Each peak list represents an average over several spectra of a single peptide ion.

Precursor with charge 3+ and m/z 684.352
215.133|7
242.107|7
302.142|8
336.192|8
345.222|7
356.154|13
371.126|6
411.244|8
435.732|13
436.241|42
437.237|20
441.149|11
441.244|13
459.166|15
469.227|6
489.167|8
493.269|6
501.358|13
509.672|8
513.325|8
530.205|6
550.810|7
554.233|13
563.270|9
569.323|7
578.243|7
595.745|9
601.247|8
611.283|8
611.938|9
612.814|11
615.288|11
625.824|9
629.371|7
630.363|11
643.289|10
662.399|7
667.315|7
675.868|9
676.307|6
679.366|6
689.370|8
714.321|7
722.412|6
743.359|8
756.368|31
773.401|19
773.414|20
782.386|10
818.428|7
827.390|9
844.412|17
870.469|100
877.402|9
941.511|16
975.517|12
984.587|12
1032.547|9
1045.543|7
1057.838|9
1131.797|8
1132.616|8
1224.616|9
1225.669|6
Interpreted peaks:
y3: 345.222
y7: 629.371
y9: 773.414
y10: 870.469
y10 2+: 435.732
y11: 941.511
y14: 1224.616
y14 2+: 612.814
b4: 459.166
b7: 756.368
b8: 827.390
b4-H2O: 441.149
b5-H2O: 554.233
b6-H2O: 667.315
PGS internal: 242.107
PGSGG internal: 356.154
Putative IDs:
- EEEAILAAPDAAPGSGGAVLGR (probable)
PTMs: none | Formula: C87H143N25O32

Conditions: In terms of species, the sample is from Zea mays. The spectra were recorded with CID fragmentation.